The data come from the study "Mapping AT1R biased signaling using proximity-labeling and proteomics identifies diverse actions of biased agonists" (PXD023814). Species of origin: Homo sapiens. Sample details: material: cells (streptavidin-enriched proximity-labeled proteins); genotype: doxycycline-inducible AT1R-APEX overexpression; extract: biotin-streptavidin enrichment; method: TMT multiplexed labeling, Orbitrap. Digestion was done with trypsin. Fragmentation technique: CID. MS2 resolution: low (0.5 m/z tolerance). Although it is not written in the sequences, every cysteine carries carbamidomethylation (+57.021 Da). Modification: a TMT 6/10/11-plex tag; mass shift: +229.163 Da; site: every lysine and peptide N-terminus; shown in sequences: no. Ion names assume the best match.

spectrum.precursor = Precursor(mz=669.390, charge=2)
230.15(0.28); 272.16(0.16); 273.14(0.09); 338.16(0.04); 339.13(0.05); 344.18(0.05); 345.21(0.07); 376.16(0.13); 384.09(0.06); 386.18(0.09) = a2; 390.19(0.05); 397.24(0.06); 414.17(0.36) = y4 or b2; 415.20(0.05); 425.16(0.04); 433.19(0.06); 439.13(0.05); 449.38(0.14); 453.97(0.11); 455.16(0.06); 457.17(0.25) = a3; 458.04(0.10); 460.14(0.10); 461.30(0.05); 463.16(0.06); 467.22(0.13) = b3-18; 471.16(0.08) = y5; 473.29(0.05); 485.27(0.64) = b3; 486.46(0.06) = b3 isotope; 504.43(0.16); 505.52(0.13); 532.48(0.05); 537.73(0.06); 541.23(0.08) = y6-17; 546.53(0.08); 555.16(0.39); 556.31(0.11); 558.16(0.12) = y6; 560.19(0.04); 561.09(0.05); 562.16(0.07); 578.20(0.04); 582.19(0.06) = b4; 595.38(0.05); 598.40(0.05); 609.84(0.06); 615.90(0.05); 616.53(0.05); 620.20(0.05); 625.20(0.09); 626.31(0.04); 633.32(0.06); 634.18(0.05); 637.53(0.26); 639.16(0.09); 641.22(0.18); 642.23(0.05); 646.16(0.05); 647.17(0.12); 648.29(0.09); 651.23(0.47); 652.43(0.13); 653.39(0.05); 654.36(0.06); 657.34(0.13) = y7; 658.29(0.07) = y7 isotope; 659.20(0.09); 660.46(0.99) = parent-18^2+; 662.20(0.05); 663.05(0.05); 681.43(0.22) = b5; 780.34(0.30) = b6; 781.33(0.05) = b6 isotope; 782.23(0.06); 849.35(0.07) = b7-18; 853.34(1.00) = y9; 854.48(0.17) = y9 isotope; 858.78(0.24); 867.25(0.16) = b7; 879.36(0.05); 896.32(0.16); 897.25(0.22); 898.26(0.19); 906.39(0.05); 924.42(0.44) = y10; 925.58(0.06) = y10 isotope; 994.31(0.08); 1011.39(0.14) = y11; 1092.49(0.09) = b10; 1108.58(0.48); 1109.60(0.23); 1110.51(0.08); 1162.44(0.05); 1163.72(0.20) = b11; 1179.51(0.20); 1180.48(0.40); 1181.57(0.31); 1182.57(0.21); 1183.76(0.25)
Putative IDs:
- PSAPVVSGPAAR - 99%
Modified residues: only the fixed ones | Molecular formula: C56[13C]4H101N16[15N]O17 | Intensity explained: 41% | Cleavages seen: 9 of 11 | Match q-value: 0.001 | Precursor neutral mass: 1336.765 Da | Order not shown by the fragments: G8-A10